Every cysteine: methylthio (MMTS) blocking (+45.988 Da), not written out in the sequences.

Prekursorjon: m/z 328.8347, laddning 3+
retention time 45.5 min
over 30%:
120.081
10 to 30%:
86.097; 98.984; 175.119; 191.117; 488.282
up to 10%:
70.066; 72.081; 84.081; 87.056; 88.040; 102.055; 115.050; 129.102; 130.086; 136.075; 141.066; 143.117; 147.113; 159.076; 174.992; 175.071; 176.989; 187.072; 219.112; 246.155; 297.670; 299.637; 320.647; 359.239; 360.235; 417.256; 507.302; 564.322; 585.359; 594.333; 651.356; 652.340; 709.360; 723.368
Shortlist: {"FADSFK[GG]R": "75%", "other": "25%"}
Measured neutral mass: 983.482 Da
Ions assigned: 120.081 -> immonium F | 175.119 -> y1 | 191.117 -> a2 | 651.356 -> y4 | 187.072 -> int. AD | 564.322 -> y3 | 219.112 -> b2 | 417.256 -> y2 | 159.076 -> int. AD-CO | 88.040 -> immonium D

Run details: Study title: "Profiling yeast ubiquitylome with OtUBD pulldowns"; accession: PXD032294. Sampled organism(s): Saccharomyces cerevisiae. Digestion: trypsin. The mass spectrometer was Q Exactive.